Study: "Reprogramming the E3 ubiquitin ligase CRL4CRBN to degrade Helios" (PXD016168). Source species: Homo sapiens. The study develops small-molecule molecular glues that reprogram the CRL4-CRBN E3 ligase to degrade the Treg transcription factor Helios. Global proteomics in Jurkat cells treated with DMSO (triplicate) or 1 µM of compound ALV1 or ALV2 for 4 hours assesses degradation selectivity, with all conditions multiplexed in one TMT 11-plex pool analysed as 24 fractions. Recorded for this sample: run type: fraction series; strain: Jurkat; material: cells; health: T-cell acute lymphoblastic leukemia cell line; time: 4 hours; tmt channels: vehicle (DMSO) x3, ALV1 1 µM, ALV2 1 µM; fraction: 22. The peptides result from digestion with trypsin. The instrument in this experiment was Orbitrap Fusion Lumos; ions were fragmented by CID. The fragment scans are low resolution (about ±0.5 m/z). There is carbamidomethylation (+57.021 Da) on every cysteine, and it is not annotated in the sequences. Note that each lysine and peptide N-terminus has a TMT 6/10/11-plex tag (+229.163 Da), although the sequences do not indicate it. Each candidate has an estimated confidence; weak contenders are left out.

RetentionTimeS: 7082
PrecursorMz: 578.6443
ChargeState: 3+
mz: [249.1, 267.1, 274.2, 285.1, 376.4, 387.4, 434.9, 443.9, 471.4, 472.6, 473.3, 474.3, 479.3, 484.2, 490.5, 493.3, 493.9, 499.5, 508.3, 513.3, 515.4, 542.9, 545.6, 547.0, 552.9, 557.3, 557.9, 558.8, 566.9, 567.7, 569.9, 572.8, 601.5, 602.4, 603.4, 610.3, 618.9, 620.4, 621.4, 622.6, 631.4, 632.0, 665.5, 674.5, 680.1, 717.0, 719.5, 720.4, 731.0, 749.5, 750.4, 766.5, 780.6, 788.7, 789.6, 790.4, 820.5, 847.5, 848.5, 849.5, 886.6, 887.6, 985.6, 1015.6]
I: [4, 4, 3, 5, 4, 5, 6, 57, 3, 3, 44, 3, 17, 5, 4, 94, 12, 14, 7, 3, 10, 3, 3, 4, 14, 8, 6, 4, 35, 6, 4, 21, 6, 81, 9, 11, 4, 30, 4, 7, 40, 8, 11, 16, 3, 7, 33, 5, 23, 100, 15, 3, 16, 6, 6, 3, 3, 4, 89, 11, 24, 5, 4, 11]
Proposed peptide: QDFVQ(deam)HFSQIVR (0.99)
Mods: deamidation on Q5
Formula: C76[13C]4H121N20[15N]O22
Share of listed intensity explained: 82%
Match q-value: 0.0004
Organism: Homo sapiens
Peak assignments:
mz,ion
749.5,y6
493.3,b6++
848.5,b5
602.4,y5
443.9,y7++
473.3,b2
631.4,y10++
566.9,b7++
719.5,b4
620.4,b3
886.6,y7
731.0,b10++
572.8,precursor-H2O+++
674.5,b9++
780.6,b11++
750.4,y6 isotope
499.5,y8-H2O++
665.5,b9-H2O++
610.3,b8++
849.5,b5 isotope
1015.6,y8
515.4,y4
508.3,y8++
387.4,y3
887.6,y7 isotope
720.4,b4 isotope
621.4,b3 isotope
985.6,b6
474.3,b2 isotope
274.2,y2
820.5,a5